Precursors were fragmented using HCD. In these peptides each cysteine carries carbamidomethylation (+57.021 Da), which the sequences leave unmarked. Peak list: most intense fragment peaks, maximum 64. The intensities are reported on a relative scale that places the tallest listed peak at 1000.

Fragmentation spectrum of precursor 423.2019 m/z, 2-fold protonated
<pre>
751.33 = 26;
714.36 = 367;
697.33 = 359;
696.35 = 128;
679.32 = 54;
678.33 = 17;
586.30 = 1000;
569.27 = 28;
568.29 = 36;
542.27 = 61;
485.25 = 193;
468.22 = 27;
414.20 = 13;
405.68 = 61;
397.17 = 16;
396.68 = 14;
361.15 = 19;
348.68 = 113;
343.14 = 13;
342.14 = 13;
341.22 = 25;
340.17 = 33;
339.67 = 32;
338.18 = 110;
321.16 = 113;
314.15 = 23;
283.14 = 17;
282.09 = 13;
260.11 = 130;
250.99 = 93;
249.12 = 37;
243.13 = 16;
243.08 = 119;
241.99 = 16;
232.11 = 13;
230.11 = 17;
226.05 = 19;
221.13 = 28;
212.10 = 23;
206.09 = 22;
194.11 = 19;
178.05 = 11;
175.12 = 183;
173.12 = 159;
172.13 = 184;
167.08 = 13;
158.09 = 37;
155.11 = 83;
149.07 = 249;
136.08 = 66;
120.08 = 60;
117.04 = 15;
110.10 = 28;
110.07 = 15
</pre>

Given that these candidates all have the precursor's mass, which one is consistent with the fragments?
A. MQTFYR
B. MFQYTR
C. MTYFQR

The peptide is MQTFYR (A). Matched b and y fragment ions: 7 for A, 2 for B and 2 for C.

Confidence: confident
Ions assigned: 120.08 (imm F), 136.08 (imm Y), 158.09 (y1-NH3), 175.12 (y1), 212.10 (internal QT-H2O), 221.13 (internal TF-CO), 230.11 (internal QT), 232.11 (a2), 243.08 (b2-NH3), 249.12 (internal TF), 260.11 (b2), 321.16 (y2-NH3), 338.18 (y2), 343.14 (b3-H2O), 348.68 (y5-H2O^2), 361.15 (b3), 414.20 (prec-H2O^2), 468.22 (y3-NH3), 485.25 (y3), 568.29 (y4-H2O), 569.27 (y4-NH3), 586.30 (y4), 696.35 (y5-H2O), 697.33 (y5-NH3), 714.36 (y5)